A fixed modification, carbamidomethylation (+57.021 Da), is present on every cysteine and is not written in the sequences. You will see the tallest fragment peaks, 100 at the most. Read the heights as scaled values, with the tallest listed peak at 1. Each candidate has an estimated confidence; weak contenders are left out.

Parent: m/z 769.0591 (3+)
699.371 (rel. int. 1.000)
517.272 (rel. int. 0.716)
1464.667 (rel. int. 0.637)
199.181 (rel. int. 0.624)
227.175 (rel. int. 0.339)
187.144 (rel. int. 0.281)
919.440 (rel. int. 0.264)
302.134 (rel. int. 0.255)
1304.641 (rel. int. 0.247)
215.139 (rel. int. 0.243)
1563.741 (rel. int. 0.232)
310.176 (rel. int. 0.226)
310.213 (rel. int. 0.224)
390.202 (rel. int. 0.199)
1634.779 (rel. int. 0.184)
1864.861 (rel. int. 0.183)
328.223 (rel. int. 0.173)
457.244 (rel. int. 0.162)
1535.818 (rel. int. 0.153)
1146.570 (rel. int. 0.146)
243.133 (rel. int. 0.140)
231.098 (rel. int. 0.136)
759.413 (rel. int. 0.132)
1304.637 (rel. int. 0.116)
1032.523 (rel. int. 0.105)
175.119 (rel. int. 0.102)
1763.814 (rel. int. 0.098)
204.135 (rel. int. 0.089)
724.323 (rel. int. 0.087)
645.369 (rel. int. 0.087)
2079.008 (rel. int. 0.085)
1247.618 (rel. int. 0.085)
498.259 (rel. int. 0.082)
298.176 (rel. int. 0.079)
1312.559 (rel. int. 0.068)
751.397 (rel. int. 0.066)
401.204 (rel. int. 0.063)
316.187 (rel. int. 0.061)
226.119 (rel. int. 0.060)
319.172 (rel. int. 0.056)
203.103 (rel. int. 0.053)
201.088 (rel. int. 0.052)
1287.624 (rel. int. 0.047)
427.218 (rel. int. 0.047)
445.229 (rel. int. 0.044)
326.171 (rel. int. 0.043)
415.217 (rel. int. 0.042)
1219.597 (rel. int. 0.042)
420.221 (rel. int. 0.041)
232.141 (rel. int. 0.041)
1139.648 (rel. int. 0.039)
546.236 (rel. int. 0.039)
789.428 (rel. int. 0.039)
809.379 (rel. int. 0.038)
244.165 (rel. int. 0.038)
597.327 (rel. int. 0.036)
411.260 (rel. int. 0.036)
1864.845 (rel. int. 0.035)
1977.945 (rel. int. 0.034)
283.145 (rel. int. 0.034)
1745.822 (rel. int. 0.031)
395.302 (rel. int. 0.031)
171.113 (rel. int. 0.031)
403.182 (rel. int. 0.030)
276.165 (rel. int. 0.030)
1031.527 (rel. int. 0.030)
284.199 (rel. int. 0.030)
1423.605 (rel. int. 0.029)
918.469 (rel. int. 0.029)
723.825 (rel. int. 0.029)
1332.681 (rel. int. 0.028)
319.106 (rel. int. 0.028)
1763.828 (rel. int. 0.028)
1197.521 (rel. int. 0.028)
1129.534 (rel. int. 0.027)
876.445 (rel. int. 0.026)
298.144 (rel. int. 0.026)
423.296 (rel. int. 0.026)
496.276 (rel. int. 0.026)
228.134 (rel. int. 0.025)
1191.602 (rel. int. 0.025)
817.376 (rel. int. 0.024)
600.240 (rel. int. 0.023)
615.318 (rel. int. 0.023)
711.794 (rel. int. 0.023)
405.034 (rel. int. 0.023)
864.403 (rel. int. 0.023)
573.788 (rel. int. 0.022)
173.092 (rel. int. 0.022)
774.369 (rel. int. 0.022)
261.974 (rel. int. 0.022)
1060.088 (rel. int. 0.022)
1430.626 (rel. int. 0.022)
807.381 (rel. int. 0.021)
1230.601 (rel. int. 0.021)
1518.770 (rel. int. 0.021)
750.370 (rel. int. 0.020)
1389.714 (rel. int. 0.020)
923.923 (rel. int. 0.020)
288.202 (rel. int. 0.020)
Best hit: IITLTEAVCGTNLCNKPTSGR
Est. probability: 99%
PTMs: only the fixed ones; Chemical formula: C95H165N29O33S2; Calculated mass: 2304.1566 Da; Precursor error: -0.5 ppm; Measured neutral mass: 2304.155 Da
Ion assignments:
* 171.113 = int. AV
* 173.092 = int. EA-CO
* 175.119 = y1
* 187.144 = int. IT-CO
* 199.181 = a2
* 201.088 = int. EA
* 203.103 = int. TE-CO
* 215.139 = int. IT
* 227.175 = b2
* 228.134 = int. NL
* 231.098 = int. TE
* 232.141 = y2
* 298.176 = int. TLT-H2O
* 302.134 = int. TEA
* 310.213 = b3-H2O
* 316.187 = int. TLT
* 319.106 = int. CGT
* 319.172 = y3
* 328.223 = b3
* 401.204 = int. TEAV
* 415.217 = int. LTEA
* 420.221 = y4
* 423.296 = b4-H2O
* 445.229 = int. TLTE
* 517.272 = y5
* 573.788 = y10²⁺
* 645.369 = y6
* 724.323 = y13-NH3²⁺
* 759.413 = y7
* 809.379 = y15-NH3²⁺
* 919.440 = y8
* 923.923 = y17-H2O²⁺
* 1032.523 = y9
* 1129.534 = y10-NH3
* 1146.570 = y10
* 1230.601 = y11-NH3
* 1247.618 = y11
* 1304.637 = y12
* 1464.667 = y13
* 1563.741 = y14
* 1634.779 = y15
* 1745.822 = y16-H2O
* 1763.814 = y16
* 1864.861 = y17
* 1977.945 = y18
* 2079.008 = y19

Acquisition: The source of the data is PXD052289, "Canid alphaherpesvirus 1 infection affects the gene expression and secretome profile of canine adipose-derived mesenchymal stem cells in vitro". The sample derives from Canis lupus familiaris. Recorded for this sample: material: secretome (conditioned medium) of adipose-derived mesenchymal stem cells; medium: DMEM low glucose. The protein sample was treated with trypsin for digestion. Data acquired on Q Exactive Plus.